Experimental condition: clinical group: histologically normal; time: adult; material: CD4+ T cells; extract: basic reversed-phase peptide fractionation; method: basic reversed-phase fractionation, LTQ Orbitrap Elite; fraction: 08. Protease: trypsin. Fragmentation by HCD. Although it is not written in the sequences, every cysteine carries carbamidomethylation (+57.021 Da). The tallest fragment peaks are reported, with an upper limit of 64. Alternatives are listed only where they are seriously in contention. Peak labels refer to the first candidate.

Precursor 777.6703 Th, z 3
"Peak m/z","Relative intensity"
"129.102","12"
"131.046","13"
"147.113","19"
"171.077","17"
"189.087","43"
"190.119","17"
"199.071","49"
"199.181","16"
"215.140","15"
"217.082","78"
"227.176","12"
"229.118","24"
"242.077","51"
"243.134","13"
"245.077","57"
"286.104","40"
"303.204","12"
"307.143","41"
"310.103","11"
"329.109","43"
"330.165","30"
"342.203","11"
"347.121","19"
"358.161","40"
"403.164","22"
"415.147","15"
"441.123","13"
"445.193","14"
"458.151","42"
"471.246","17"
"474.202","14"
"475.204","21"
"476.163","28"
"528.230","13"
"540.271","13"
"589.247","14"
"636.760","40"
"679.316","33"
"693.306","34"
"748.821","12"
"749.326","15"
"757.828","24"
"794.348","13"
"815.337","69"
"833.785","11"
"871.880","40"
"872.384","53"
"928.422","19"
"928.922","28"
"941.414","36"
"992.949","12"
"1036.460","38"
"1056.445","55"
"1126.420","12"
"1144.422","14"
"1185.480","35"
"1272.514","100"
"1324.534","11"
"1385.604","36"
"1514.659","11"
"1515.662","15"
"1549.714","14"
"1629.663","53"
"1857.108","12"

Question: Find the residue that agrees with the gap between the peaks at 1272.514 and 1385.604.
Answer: Here the gap is 113.090, a match for leucine or isoleucine (L/I) with its residue mass of 113.084.

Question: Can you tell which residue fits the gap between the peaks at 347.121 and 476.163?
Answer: The gap is 129.042, which matches glutamate (E), residue mass 129.043.

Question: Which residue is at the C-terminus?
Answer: Lysine (K).

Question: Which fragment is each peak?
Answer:
147.11,y1
307.14,y2
679.32,y5
794.35,y6
941.41,y7
1056.45,y8
1185.48,y9
1272.51,y10
636.76,y10++
1385.60,y11
693.31,y11++
1514.66,y12
757.83,y12++
1629.66,y13
815.34,y13++
871.88,y14++
928.42,y15++
992.95,y16++
1036.46,y17++
131.05,b1
347.12,b3
476.16,b4
589.25,b5
129.10,y1-H2O
748.82,y12-H2O++
242.08,b2-H2O
329.11,b3-H2O
458.15,b4-H2O
189.09,int(ES-CO)
199.07,int(ES-H2O)
199.18,int(LI-CO)
215.14,int(EL-CO)
217.08,int(ES)
227.18,int(LI)
229.12,int(ID)
243.13,int(EL)
245.08,int(DE)
330.17,int(SEL)
342.20,int(LID)
358.16,int(IDE)
445.19,int(DELS)
471.25,int(ELID)
749.33,y12-H2O++ 13C
872.38,y14++ 13C
928.92,y15++ 13C
1515.66,y12 13C

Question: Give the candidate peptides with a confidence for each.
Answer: [Carbamyl]-SESELIDELSEDFDRSECK, firm, 99%